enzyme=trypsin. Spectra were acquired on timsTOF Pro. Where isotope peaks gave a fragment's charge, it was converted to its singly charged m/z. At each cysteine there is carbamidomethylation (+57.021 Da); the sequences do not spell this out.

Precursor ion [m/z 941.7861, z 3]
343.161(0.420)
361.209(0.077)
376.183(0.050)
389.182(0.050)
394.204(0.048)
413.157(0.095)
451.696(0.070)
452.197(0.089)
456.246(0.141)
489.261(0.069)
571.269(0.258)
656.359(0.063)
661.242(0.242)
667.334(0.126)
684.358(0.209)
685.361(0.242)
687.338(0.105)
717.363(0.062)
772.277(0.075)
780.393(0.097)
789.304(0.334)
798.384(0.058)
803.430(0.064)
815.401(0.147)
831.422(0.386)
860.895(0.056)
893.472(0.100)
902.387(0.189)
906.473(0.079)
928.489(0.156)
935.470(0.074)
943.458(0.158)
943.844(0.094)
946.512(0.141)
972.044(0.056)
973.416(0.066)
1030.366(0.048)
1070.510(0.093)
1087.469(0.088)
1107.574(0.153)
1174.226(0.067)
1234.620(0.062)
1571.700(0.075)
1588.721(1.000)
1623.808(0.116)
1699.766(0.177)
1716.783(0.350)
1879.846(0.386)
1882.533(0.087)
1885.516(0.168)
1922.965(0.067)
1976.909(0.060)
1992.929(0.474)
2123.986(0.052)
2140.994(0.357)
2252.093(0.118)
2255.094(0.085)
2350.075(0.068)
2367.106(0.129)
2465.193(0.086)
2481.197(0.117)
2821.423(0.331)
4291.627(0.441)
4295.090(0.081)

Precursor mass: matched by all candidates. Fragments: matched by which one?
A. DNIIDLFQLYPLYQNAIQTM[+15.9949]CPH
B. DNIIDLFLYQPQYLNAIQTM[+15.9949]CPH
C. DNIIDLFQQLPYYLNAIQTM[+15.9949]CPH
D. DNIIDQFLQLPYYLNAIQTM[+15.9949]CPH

Final answer: B, DNIIDLFLYQPQYLNAIQTM[+15.9949]CPH. b and y ions with a match: 16 for A, 20 for B, 16 for C and 12 for D.

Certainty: secure
Assigned peaks: b3 343.161 | internal DLF 376.183 | internal YQP 389.182 | y3 413.157 | y7++ 451.696 | b4 456.246 | b5 571.269 | a6 656.359 | y5 661.242 | b6-NH3 667.334 | b6 684.358 | y6-NH3 772.277 | y6 789.304 | a7 803.430 | b7 831.422 | y7 902.387 | y8 973.416 | y17++ 1070.510 | y9 1087.469 | b9 1107.574 | y13-NH3 1571.700 | y13 1588.721 | b13 1623.808 | y14-NH3 1699.766 | y14 1716.783 | y15 1879.846 | y16 1992.929 | y19-H2O 2350.075 | y20 2481.197